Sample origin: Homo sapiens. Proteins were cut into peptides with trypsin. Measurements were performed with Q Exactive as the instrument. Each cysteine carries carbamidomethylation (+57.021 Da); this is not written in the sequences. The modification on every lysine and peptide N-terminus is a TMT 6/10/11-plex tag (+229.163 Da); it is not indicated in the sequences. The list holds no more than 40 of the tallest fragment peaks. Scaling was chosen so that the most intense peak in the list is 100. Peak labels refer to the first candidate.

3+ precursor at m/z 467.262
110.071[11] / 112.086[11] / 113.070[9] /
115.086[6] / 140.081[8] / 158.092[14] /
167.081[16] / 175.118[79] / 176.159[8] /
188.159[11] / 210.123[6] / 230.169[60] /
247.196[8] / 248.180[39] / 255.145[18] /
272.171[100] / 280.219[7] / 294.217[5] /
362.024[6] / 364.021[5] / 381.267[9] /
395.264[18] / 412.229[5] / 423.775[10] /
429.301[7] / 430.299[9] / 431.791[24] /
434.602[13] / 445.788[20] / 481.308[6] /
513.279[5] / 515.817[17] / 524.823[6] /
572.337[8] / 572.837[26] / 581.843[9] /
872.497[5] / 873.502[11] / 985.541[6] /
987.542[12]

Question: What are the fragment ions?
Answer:
y1	175.118
y2	272.171
b1++	294.217
b3++	395.264
b4++	445.788
b5++	481.308
y1-NH3	158.092
y2-NH3	255.145
y4-H3PO4	412.229
y5-H3PO4	513.279
b6-H3PO4++	515.817
p-H3PO4+++	434.602
imm(R-NH3)	112.086
whole tag	230.169

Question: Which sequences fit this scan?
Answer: KTTTAS[Phospho]PR
Estimated confidence: secure

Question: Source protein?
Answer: Microtubule-actin cross-linking factor 1, isoforms 6/7 (MACF1, O94854), residues 3502 to 3509.